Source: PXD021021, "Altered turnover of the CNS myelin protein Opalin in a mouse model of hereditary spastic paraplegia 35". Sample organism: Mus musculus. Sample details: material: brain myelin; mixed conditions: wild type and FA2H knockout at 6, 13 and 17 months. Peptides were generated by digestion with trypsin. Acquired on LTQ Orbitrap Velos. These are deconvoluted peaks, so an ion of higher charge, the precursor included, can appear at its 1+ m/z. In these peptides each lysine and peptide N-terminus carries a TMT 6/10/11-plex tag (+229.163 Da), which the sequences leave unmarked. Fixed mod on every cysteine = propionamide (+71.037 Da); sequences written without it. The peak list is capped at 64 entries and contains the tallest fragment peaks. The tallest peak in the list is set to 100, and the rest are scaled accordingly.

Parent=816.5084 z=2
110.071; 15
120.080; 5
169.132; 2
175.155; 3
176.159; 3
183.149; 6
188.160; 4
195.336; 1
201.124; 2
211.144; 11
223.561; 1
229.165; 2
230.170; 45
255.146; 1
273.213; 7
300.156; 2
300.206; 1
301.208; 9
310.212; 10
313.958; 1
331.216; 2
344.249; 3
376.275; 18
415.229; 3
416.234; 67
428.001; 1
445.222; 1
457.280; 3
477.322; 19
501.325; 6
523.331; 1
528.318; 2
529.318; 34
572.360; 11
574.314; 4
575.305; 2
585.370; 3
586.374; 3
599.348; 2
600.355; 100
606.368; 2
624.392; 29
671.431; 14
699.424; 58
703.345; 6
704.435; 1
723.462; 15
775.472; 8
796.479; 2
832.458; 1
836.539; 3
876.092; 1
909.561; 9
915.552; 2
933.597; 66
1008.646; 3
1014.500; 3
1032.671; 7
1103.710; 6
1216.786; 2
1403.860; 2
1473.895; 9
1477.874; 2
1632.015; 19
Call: ADIAVPLVFTK
Assignment confidence: very high
Calculated mass: 1631.0064 Da
Precursor error: -2.5 ppm
Explained intensity: 85%
Bonds covered: 10 of 10
Observed mass: 1631.002 Da
Labelled peaks: 120.080 is imm. F, 183.149 is internal PL-CO, 211.144 is internal PL, 230.170 is intact tag, 273.213 is a1, 300.156 is internal DIA, 301.208 is b1, 310.212 is internal VPL, 376.275 is y1, 416.234 is b2, 457.280 is internal PLVF, 477.322 is y2, 501.325 is a3, 529.318 is b3, 572.360 is a4, 600.355 is b4, 624.392 is y3, 671.431 is a5, 699.424 is b5, 723.462 is y4, 796.479 is b6, 836.539 is y5, 909.561 is b7, 933.597 is y6, 1032.671 is y7, 1103.710 is y8, 1216.786 is y9, 1632.015 is p